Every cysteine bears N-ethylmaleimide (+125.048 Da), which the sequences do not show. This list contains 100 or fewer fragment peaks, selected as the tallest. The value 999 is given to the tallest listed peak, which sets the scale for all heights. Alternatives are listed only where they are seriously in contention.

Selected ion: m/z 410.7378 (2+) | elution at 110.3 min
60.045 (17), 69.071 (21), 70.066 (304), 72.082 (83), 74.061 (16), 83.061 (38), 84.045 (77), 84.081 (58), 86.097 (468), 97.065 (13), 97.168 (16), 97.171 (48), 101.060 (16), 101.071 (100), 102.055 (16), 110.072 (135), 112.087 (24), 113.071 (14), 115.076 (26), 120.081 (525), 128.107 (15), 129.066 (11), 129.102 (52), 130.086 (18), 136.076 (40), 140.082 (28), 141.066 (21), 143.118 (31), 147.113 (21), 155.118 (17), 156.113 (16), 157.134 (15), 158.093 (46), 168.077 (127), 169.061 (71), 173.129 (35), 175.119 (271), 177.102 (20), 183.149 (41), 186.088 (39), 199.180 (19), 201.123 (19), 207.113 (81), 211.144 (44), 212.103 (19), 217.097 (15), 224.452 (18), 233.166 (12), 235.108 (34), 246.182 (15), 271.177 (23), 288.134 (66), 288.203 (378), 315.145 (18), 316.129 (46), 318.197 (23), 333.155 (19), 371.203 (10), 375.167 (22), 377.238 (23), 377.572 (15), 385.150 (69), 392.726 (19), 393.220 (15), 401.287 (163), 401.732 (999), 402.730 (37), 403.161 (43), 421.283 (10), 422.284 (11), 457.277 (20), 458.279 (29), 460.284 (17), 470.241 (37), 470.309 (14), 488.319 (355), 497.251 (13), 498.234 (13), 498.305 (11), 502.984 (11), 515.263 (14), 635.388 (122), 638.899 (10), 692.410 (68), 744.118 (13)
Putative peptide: QGFSILR, 99%
Mods: none | Molecular formula: C37H61N11O10 | Error: +0.9 ppm | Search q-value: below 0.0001 | Protein match: E3 SUMO-protein ligase RanBP2 (Nup358, A0A0B4K7J2) | Residues: 670-676 | Organism: Drosophila melanogaster | Measured neutral mass: 819.461 Da | Residues whose order the peaks leave open: none
Peak labels:
immonium S: 60.045
immonium Q-NH3: 84.045
immonium L/I: 86.097
a1: 101.071
immonium R-NH3: 112.087
immonium F: 120.081
a2: 158.093
b2-H2O: 168.077
b2-NH3: 169.061
internal-SI-CO: 173.129
y1: 175.119
b2: 186.088
internal-SI: 201.123
internal-FS-CO: 207.113
internal-FS-H2O: 217.097
internal-FS: 235.108
y2-NH3: 271.177
y2: 288.203
b3-H2O: 315.145
b3-NH3: 316.129
y5++: 318.197
b3: 333.155
y3: 401.287
precursor-H2O++: 401.732
b4-NH3: 403.161
y4-H2O: 470.309
y4: 488.319
b5-H2O: 515.263
y5: 635.388
y6: 692.410

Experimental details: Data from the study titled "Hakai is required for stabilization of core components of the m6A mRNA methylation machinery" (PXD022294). Organism: Drosophila melanogaster. Recorded for this sample: strain: S2R+; material: cells; genotype: control knockdown (lacZ dsRNA). Protein digestion was performed with trypsin. Instrument and fragmentation method: Q Exactive Plus, HCD.